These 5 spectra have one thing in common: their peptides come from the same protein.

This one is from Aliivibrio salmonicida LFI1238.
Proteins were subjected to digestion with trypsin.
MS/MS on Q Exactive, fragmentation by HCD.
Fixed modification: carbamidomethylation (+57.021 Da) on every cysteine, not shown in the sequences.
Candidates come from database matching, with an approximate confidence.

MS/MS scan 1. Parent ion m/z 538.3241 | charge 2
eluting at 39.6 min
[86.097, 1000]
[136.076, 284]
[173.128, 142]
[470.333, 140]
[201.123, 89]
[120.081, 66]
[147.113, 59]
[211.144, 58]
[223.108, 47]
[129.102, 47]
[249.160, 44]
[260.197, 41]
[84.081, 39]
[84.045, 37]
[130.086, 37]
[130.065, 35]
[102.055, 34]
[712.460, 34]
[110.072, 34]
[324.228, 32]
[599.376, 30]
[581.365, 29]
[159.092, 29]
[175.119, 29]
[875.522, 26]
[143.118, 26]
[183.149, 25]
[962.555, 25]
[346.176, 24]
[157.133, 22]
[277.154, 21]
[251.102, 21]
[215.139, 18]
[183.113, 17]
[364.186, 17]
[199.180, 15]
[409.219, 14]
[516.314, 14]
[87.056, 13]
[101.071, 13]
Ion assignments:
147.113 → y1
260.197 → y2
470.333 → y4
599.376 → y5
712.460 → y6
875.522 → y7
962.555 → y8
201.123 → b2
364.186 → b3
129.102 → y1-H2O
130.086 → y1-NH3
581.365 → y5-H2O
183.113 → b2-H2O
346.176 → b3-H2O
173.128 → a2
183.149 → int. PL-CO
211.144 → int. PL
223.108 → int. SY-CO
249.160 → int. YL-CO
251.102 → int. SY
277.154 → int. YL
324.228 → int. PLI
84.045 → imm(E-H2O)
84.081 → imm(K-NH3)
86.097 → imm(L/I)
102.055 → imm(E)
136.076 → imm(Y)
Peptide matches:
- ISYLEPLIK (almost certain)

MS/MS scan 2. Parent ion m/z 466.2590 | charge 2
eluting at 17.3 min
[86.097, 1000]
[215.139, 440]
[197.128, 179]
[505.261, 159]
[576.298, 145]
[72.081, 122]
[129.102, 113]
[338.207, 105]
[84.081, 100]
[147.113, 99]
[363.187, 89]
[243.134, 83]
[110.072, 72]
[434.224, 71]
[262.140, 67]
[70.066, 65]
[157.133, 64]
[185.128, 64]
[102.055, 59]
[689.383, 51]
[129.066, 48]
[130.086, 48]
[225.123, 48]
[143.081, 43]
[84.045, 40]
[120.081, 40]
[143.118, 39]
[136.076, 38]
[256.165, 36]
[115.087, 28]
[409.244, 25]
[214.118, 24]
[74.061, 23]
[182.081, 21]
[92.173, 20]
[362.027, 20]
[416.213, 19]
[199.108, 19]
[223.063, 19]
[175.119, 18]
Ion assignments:
147.113 → y1
262.140 → y2
363.187 → y3
434.224 → y4
505.261 → y5
576.298 → y6
689.383 → y7
243.134 → b2
129.102 → y1-H2O
130.086 → y1-NH3
416.213 → y4-H2O
225.123 → b2-H2O
338.207 → b3-H2O
409.244 → b4-H2O
102.055 → a1
215.139 → a2
115.087 → int. AA-CO
143.081 → int. AA
157.133 → int. LA-CO
185.128 → int. LA
214.118 → int. AAA
256.165 → int. LAA
74.061 → imm(T)
84.045 → imm(E-H2O)
84.081 → imm(K-NH3)
86.097 → imm(L/I)
Peptide matches:
- EILAAATDK (almost certain)

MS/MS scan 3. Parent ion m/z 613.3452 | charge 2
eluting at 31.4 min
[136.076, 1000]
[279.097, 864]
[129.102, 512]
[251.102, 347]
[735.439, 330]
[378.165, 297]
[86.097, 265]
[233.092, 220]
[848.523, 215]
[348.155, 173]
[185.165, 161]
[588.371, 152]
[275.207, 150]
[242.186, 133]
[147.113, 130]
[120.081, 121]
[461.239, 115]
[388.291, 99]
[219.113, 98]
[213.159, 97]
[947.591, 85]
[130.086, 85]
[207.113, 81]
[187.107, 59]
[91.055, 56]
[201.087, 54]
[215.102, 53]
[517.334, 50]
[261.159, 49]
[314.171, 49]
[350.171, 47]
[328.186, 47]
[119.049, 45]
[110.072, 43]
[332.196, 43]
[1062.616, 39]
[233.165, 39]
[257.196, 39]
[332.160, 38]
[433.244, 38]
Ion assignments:
147.113 → y1
275.207 → y2
388.291 → y3
517.334 → y4
588.371 → y5
735.439 → y6
848.523 → y7
947.591 → y8
1062.616 → y9
279.097 → b2
378.165 → b3
129.102 → y1-H2O
130.086 → y1-NH3
257.196 → y2-H2O
251.102 → a2
350.171 → a3
185.165 → int. VL-CO
187.107 → int. DV-CO
201.087 → int. AE
213.159 → int. VL
215.102 → int. DV
219.113 → int. FA
233.165 → int. LF-CO
242.186 → int. LK
261.159 → int. LF
314.171 → int. AEL
328.186 → int. DVL
332.196 → int. LFA
348.155 → int. FAE
461.239 → int. LFAE
86.097 → imm(L/I)
120.081 → imm(F)
136.076 → imm(Y)
Peptide matches:
- YDVLFAELKK (almost certain)

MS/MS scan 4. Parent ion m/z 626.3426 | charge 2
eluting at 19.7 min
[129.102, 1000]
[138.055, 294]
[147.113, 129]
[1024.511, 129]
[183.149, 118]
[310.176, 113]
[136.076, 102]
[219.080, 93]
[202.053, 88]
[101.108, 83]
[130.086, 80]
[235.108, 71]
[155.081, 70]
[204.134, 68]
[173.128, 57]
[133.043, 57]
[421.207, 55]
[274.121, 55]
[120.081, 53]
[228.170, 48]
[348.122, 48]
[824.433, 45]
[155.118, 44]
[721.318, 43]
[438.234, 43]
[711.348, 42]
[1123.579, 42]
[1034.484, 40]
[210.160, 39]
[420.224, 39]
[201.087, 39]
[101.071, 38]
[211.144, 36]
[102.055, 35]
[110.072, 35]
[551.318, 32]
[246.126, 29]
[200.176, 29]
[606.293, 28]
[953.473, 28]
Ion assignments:
147.113 → y1
310.176 → y2
438.234 → y3
551.318 → y4
711.348 → y5
824.433 → y6
953.473 → y7
1024.511 → y8
1123.579 → y9
228.170 → b2
129.102 → y1-H2O
130.086 → y1-NH3
420.224 → y3-H2O
421.207 → y3-NH3
210.160 → b2-H2O
211.144 → b2-NH3
101.108 → a1
200.176 → a2
101.071 → imm(Q)
102.055 → imm(E)
133.043 → imm(C(cam))
136.076 → imm(Y)
Peptide matches:
- KVAELCIQYK (almost certain)
Probably co-isolated: AM(ox)EALDECIGK, charge 2, m/z 626.78; its peaks: y2 204.134, b2 219.080, b3 348.122, y5 606.293, y6 721.318, y9 1034.484

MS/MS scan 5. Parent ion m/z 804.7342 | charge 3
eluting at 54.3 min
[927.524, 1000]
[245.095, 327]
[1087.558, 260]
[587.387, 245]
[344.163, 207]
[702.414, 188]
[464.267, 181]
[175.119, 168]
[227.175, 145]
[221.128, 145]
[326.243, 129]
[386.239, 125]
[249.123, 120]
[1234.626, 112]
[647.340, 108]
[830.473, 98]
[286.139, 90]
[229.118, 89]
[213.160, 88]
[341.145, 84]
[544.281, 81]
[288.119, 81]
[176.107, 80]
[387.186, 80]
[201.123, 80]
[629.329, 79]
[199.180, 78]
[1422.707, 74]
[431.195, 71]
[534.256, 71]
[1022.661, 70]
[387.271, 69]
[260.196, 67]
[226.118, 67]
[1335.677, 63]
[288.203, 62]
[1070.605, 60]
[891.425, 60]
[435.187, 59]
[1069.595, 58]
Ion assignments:
175.119 → y1
288.203 → y2
387.271 → y3
587.387 → y5
702.414 → y6
830.473 → y7
927.524 → y8
464.267 → y8^2+
1087.558 → y9
544.281 → y9^2+
1234.626 → y10
1335.677 → y11
1422.707 → y12
249.123 → b2
435.187 → b4
534.256 → b5
647.340 → b6
891.425 → b8
629.329 → b6-H2O
221.128 → a2
201.123 → int. SI
213.160 → int. VL
226.118 → int. PQ
229.118 → int. EV
245.095 → int. PM(ox)
286.139 → int. GEV
288.119 → int. TGE
326.243 → int. IVL
341.145 → int. PQD
344.163 → int. PM(ox)V
387.186 → int. TGEV
431.195 → int. PM(ox)VS
Peptide matches:
- FTGEVLPM(ox)VSTFCPQDSIVLR (almost certain)

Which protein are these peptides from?
Aminotransferase (VSAL_II0078, B6EQ64).

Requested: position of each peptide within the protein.
EILAAATDK (17-25), KVAELCIQYK (179-188), FTGEVLPMVSTFCPQDSIVLR (202-222), ISYLEPLIK (241-249), YDVLFAELKK (290-299).

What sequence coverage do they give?
59 of its 384 residues (15%).